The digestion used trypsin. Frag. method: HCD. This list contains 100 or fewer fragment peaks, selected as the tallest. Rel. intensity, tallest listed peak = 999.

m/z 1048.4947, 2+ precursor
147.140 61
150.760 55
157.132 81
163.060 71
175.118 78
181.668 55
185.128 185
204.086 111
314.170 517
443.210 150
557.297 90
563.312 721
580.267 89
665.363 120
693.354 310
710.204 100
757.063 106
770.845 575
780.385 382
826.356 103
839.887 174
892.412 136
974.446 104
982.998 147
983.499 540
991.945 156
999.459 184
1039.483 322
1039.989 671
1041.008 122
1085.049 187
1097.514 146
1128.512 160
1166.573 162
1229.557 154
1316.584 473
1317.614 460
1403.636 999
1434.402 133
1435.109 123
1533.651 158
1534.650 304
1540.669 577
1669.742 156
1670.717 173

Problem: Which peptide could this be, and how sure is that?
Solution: LAEIEHSSTESSFDSTLSR
How sure: 99%
Other possibilities: -

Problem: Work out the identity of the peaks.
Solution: 1403.636 [y13], 563.312 [y5], 1039.989 [precursor-H2O++ M+1], 1540.669 [y14], 770.845 [y14++], 314.170 [b3], 1316.584 [y12], 780.385 [b7], 1039.483 [precursor-H2O++], 693.354 [b6], 185.128 [b2], 999.459 [y9], 1128.512 [y10], 1533.651 [b14], 991.945 [y18++], 1229.557 [y11], 443.210 [AEIE internal], 1097.514 [b10], 665.363 [a6], 826.356 [y15-H2O++], 157.132 [a2], 175.118 [y1]

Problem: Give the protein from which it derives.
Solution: Zinc finger protein 40 (HIVEP1, P15822), residues 1286 to 1304.